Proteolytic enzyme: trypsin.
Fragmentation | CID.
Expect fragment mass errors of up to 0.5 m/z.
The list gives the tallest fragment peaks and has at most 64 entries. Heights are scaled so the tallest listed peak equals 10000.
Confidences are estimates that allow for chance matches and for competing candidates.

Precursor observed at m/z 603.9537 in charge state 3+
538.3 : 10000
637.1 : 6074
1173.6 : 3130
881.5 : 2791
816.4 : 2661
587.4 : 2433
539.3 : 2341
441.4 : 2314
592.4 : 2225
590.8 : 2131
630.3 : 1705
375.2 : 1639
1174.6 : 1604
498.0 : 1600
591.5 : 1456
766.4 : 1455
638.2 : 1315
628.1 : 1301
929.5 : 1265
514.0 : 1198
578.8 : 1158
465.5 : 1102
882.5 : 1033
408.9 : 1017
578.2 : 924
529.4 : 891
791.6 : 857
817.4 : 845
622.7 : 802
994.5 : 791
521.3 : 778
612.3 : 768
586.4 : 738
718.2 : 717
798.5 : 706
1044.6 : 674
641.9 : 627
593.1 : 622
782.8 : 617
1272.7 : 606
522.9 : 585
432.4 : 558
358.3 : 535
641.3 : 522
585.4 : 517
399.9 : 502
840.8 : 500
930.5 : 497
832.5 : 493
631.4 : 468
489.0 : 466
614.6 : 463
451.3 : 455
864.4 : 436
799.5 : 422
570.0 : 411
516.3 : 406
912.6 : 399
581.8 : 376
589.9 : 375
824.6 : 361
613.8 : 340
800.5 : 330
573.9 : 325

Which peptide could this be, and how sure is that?
IDWNTWLDEVYNNK
P(correct): 0.99

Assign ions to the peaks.
375.2 is y(3) | 538.3 is y(4) | 766.4 is y(6) | 881.5 is y(7) | 441.4 is y(7)++ | 994.5 is y(8) | 498.0 is y(8)++ | 590.8 is y(9)++ | 641.3 is y(10)++ | 791.6 is y(12)++ | 529.4 is b(4) | 630.3 is b(5) | 816.4 is b(6) | 408.9 is b(6)++ | 929.5 is b(7) | 465.5 is b(7)++ | 1044.6 is b(8) | 522.9 is b(8)++ | 1173.6 is b(9) | 587.4 is b(9)++ | 1272.7 is b(10) | 637.1 is b(10)++ | 832.5 is b(13)++ | 358.3 is y(3)-NH3 | 521.3 is y(4)-NH3 | 864.4 is y(7)-NH3 | 581.8 is y(9)-H2O++ | 612.3 is b(5)-H2O | 798.5 is b(6)-H2O | 514.0 is b(8)-H2O++ | 628.1 is b(10)-H2O++ | 539.3 is y(4) isotope | 631.4 is b(5) isotope | 817.4 is b(6) isotope | 882.5 is y(7) isotope | 930.5 is b(7) isotope | 1174.6 is b(9) isotope